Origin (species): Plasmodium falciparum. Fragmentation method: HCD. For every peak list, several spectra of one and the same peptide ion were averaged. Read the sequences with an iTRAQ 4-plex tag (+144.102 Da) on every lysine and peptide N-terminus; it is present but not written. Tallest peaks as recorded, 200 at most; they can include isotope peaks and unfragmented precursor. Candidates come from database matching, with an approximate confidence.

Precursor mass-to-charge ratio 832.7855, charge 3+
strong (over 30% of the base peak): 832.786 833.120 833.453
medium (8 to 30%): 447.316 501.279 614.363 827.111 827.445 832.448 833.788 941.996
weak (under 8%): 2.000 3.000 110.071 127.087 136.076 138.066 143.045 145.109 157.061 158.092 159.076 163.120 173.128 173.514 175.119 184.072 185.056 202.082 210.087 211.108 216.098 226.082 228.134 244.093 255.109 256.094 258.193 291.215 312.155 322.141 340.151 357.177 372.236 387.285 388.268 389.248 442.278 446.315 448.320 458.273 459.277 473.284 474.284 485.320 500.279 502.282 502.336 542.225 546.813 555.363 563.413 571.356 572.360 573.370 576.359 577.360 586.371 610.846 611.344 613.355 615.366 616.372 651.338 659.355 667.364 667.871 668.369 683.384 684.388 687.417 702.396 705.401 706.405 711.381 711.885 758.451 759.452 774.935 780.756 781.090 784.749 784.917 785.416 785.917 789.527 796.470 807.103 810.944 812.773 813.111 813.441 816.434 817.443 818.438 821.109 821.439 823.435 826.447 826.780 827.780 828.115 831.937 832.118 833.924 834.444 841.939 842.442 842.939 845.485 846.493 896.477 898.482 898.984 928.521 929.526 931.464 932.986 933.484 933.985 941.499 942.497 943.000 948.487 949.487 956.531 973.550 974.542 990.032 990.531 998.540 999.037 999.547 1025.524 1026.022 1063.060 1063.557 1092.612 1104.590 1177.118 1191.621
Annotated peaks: 175.119 y1 +R, 447.316 y2 +K, 576.359 y3 +E, 705.401 y4 +E, 834.444 y5 +E, 948.487 y6 +N, 610.846 y7++ +K, 667.871 y8++ +N, 711.381 y9++ +S, 784.917 y10++ +F, 841.939 y11++ +N, 898.482 y12++ +L, 941.996 y13++ +S, 998.540 y14++ +L, 1063.060 y15++ +E, 258.193 b1 +L, 372.236 b2 +N, 501.279 b3 +E, 614.363 b4 +L, 928.521 b7 +SLN, 774.935 b11++, 896.477 b13++ +NE, 1025.524 b15++ +EE, 158.092 y1-NH3, 816.434 y5-H2O, 931.464 y6-NH3, 659.355 y8-NH3++, 932.986 y13-H2O++, 990.032 y14-NH3++, 683.384 b5-H2O, 796.470 b6-H2O, 473.284 a3, 586.371 a4, 826.780 precursor-H2O+++, 827.111 precursor-NH3+++, 832.786 precursor+++, 184.072 internal SN-H2O, 202.082 internal SN, 216.098 internal NE-CO, 226.082 internal NE-H2O, 228.134 internal LN, 244.093 internal NE, 357.177 internal NEL, 474.284 internal SNK, 145.109 cleaved tag, 448.320 y2 M+1, 502.282 b3 M+1, 577.360 y3 M+1, 611.344 y7++ M+1, 615.366 b4 M+1, 616.372 b4 M+2, 668.369 y8++ M+1, 684.388 b5-H2O M+1, 706.405 y4 M+1, 711.885 y9++ M+1, 785.416 y10++ M+1, 785.917 y10++ M+2, 817.443 y5-H2O M+1, 818.438 y5-H2O M+2, 827.445 precursor-NH3+++ M+1, 827.780 precursor-NH3+++ M+2, 828.115 precursor-NH3+++ M+3, 833.120 precursor+++ M+1, 833.453 precursor+++ M+2, 833.788 precursor+++ M+3, 842.442 y11++ M+1, 842.939 y11++ M+2, 898.984 y12++ M+1, 929.526 b7 M+1, 933.484 y13-H2O++ M+1, 933.985 y13-H2O++ M+2, 942.497 y13++ M+1, 943.000 y13++ M+2, 949.487 y6 M+1, 990.531 y14-NH3++ M+1, 999.037 y14++ M+1, 999.547 y14++ M+2, 1026.022 b15++ M+1, 1063.557 y15++ M+1
Peptide candidates:
- LNELSLNFSNKNEEEKR, near certain, 99%
Monoisotopic mass: 2495.3345 Da; Cleavages seen: 16 of 16; Protein: T-complex protein 1 subunit eta (MAL3P3.6, O77323); Taxon: Plasmodium falciparum; Residues the ladder does not order: none